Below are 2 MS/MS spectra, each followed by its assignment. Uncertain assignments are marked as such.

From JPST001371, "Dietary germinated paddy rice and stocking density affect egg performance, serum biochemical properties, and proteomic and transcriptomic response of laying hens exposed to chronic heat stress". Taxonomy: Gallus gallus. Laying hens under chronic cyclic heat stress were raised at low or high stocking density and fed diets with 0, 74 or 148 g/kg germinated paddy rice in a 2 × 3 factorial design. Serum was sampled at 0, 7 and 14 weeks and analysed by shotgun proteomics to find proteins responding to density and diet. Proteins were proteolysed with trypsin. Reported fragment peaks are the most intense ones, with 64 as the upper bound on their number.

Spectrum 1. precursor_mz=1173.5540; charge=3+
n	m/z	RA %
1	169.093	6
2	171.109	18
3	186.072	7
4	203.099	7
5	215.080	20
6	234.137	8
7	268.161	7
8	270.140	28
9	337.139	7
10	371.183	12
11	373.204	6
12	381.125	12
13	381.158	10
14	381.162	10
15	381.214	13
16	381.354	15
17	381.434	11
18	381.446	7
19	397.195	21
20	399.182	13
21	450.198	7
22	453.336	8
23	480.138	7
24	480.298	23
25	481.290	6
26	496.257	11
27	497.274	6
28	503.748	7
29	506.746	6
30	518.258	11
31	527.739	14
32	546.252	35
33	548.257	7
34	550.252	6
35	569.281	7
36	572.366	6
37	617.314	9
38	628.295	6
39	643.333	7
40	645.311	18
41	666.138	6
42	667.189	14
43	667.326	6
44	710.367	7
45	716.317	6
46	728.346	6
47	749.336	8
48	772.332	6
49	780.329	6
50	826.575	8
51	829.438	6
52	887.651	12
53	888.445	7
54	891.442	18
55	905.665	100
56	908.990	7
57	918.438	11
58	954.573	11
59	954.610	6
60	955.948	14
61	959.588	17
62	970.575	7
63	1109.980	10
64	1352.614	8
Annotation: y2 (234.137); y3 (397.195); y4 (496.257); y5 (643.333); y7 (891.442); y8++ (503.748); y21++ (1109.980); y26++ (1352.614); b2 (171.109); b3 (268.161); b6 (569.281)
Candidate: AVPATEFVTTAVLPEERTAN[Deamidated]GAGGDGDTFFVYSK
ID confidence: 0.90

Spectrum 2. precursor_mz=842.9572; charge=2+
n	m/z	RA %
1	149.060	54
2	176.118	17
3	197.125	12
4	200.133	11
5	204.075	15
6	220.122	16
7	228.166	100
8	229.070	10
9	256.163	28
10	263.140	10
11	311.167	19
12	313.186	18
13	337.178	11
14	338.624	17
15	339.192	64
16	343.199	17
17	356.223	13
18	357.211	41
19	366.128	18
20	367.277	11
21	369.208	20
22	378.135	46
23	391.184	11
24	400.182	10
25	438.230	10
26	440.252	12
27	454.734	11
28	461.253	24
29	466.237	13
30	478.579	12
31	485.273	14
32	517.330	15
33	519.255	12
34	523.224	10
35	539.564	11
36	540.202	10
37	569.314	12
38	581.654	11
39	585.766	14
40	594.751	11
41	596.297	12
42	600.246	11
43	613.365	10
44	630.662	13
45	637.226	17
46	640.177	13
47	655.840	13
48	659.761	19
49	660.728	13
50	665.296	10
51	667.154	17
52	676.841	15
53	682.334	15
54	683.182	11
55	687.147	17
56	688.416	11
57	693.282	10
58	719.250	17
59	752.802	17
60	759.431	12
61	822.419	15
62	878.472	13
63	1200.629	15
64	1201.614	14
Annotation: y5 (461.253); y7 (688.416); y8 (759.431); y13 (1200.629); b3 (256.163); b4 (357.211); b5 (485.273); y14-H2O++ (655.840); b4-H2O (339.192); b9-NH3 (822.419); a3 (228.166); internal-LTQ (343.199); internal-LTQP (440.252); y13 isotope (1201.614)
Candidate: AALTQPASVSANLGGTVK
ID confidence: 0.80